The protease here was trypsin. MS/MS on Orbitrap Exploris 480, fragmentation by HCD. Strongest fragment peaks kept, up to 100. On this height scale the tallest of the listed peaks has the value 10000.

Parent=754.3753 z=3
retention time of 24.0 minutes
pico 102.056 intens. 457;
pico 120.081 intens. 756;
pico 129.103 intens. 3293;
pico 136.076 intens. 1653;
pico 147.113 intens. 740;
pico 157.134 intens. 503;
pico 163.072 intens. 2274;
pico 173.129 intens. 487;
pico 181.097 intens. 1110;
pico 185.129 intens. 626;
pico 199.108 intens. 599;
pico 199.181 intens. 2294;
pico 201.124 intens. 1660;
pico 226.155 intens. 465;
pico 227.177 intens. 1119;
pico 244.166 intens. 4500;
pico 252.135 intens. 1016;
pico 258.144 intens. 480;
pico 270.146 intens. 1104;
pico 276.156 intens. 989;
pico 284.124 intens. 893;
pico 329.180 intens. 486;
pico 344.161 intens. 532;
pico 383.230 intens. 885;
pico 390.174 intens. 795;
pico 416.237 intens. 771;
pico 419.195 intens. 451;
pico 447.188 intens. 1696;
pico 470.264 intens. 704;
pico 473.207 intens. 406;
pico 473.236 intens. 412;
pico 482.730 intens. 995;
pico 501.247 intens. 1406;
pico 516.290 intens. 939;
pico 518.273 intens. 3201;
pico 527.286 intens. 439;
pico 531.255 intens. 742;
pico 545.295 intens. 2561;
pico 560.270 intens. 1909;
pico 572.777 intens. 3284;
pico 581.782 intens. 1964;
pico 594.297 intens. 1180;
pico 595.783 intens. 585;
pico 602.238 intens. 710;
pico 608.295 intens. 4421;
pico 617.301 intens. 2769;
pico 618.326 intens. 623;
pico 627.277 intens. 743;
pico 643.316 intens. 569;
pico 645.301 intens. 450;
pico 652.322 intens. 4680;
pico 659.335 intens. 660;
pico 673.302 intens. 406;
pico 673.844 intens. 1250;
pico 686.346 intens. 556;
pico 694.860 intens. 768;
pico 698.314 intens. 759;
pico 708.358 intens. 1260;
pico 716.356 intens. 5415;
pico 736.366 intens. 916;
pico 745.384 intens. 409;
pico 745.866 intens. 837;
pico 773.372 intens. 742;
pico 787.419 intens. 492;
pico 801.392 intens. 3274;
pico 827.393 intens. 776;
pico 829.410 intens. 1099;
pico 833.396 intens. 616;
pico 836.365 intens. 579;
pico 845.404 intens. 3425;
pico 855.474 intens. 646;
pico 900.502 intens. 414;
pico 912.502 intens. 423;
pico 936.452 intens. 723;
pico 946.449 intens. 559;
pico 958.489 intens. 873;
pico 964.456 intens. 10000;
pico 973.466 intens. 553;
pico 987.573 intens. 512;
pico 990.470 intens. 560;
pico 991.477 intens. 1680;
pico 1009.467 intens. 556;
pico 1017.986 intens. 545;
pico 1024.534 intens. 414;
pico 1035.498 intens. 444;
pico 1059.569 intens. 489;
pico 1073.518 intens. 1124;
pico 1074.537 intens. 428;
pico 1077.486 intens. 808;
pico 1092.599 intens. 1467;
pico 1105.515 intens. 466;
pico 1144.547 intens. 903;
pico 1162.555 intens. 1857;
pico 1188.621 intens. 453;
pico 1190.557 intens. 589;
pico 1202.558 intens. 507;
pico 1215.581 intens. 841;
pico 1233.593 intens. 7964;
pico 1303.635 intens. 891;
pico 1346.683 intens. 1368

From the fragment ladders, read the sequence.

The neutral mass calculated from the precursor m/z 754.3753 and charge 3+ is 2260.104 Da.

y series from the C-terminal end, starting value H2O + H+ (19.018):
y1 147.113: +128.095 = K
y2 244.166: +97.053 = P
y4 473.236: +229.070 = possibly D + N
y5 560.270: +87.034 = S
y6 659.335: +99.065 = V
y7 716.356: +57.021 = G
y8 845.404: +129.048 = E
y9 958.489: +113.085 = L/I
y10 1073.518: +115.029 = D
y11 1202.558: +129.040 = E
Step from the final y ion to the whole peptide (MH+): 1058.55 = an unread stretch

The b-ion series, read from the N-terminus, with a start of 1.007 (one proton):
b2 227.177: +226.170 = a gap consistent with L/I + L/I
b? 855.474: +628.297 = an unread stretch
b? 912.502: +57.028 = G
b? 1059.569: +147.067 = F
b? 1188.621: +129.052 = E
b? 1303.635: +115.014 = D

These steps get as far as (226.170 Da)(628.297 Da)GFEDLEGVS(229.070 Da)PK, leaving the gaps open. Any L could be I.

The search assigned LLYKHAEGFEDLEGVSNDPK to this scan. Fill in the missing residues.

226.170: LL, 226.168 by calculation
628.297: YKHAE, 628.297 by calculation
229.070: ND, 229.070 by calculation
The whole peptide comes to 2260.101 Da, against 2260.104 measured.

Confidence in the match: secure, 99%
Fragment matches: Imm-E 102.06 | Imm-F 120.08 | y1-H2O 129.10 | Imm-Y 136.08 | y1 147.11 | a2 199.18 | y2-H2O 226.16 | b2 227.18 | y2 244.17 | y4 473.24 | y5 560.27 | b11-H2O++ 643.32 | b11++ 652.32 | y6 659.34 | y7 716.36 | y8-H2O 827.39 | y8 845.40 | b7 855.47 | b8 912.50 | y17++ 936.45 | y9 958.49 | b18++ 1009.47 | y18++ 1017.99 | b9 1059.57 | y10 1073.52 | y19++ 1074.54 | b10 1188.62 | y11 1202.56 | b11 1303.64